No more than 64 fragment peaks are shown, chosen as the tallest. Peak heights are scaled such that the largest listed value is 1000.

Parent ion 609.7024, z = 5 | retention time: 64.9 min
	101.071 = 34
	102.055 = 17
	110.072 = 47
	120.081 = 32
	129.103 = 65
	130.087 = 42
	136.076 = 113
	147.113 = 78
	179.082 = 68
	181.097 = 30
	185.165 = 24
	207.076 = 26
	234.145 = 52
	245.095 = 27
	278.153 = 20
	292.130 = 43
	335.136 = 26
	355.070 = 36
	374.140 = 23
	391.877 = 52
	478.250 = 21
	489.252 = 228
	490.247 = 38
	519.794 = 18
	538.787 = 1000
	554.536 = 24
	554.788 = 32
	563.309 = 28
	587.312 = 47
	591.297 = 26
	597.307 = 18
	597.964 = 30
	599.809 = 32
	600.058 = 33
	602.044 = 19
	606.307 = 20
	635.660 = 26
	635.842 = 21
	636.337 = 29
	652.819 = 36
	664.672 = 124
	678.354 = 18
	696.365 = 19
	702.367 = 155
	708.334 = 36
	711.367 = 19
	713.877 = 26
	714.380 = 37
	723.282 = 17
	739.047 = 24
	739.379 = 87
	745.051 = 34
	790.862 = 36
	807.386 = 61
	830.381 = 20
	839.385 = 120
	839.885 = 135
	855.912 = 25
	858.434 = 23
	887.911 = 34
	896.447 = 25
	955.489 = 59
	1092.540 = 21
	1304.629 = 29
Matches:
  IWRRSYDVPPPPM[Oxidation]EPDHPFYSNISK, probability 0.99
Theoretical neutral mass: 3043.4651 Da | Mass error: +3.5 ppm | Bonds covered: 13 of 24 | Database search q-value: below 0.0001 | Neutral mass: 3043.476 Da | Order taken from the database: I1-D7, M13-E14, P15-D16, Y20-I23
Peak labels:
147.113: y1 +K
234.145: y2 +S
711.367: y6
858.434: y7 +F
955.489: y8 +P
478.250: y8 2+
1092.540: y9 +H
1304.629: y11 +PD
652.819: y11 2+
790.862: y13 2+ +M[Oxidation]E
839.385: y14 2+ +P
887.911: y15 2+ +P
489.252: b7 2+
538.787: b8 2+ +V
587.312: b9 2+ +P
391.877: b9 3+
635.842: b10 2+ +P
129.103: y1-H2O
130.087: y1-NH3
708.334: y12-H2O 2+
807.386: y14-CH4SO 2+
830.381: y14-H2O 2+
855.912: y15-CH4SO 2+
245.095: internal PM[Oxidation]
374.140: internal PM[Oxidation]E
563.309: internal RRSY
723.282: internal PM[Oxidation]EPDH
102.055: immonium E
110.072: immonium H
120.081: immonium F
136.076: immonium Y
636.337: b10 2+ 13C
839.885: y14 2+ 13C

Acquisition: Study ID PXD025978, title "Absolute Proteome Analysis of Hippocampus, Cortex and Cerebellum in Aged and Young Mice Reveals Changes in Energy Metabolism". The sample was sourced from Mus musculus. Recorded for this sample: strain: C57BL/10J; extract: SDS lysate, MED FASP LysC and trypsin digest. Digested with trypsin. The fragmentation method was HCD, and the measurements were made on Q Exactive HF.